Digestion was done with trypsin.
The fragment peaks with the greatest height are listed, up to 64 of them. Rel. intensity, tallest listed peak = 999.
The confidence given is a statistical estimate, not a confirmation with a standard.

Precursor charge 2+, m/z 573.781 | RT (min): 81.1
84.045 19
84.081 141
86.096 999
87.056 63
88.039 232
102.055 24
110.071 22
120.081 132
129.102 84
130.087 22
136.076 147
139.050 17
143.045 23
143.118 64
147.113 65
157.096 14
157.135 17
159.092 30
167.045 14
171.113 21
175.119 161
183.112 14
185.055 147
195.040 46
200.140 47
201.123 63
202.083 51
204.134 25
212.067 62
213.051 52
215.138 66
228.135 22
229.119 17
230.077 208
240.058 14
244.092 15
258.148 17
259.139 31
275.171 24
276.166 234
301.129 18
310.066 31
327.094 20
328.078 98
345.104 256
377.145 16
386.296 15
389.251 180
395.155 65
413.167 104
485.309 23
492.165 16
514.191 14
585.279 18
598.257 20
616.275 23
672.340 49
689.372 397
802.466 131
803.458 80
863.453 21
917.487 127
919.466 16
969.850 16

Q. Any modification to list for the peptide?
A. No, none.

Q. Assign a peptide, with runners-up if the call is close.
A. DNDLNWITR, 99%

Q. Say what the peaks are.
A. 86.096 (imm. L/I) | 689.372 (y5) | 345.104 (b3) | 276.166 (y2) | 88.039 (a1) | 230.077 (b2) | 389.251 (y3) | 175.119 (y1) | 917.487 (y7) | 328.078 (b3-17) | 215.138 (int. IT) | 87.056 (imm. N) | 201.123 (int. DL-28) | 212.067 (b2-18) | 213.051 (b2-17) | 202.083 (a2) | 672.340 (y5-17) | 200.140 (int. LN-28) | 259.139 (y2-17) | 159.092 (imm. W) | 228.135 (int. LN) | 327.094 (b3-18) | 301.129 (int. NW) | 229.119 (int. DL)

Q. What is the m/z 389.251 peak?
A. Peak m/z 389.251 -> y3: the last 3 residues (ITR), charge 1+.

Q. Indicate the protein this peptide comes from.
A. Restriction endonuclease (BB406_07755, A0AAE5NZ95, Helicobacter pylori), residues 213 to 221; the same sequence is also encoded elsewhere (other genes: 12).

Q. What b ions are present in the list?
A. b2 and b3.

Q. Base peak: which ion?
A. Assignment for m/z 86.096: imm. L/I, i.e. the immonium ion of leucine or isoleucine.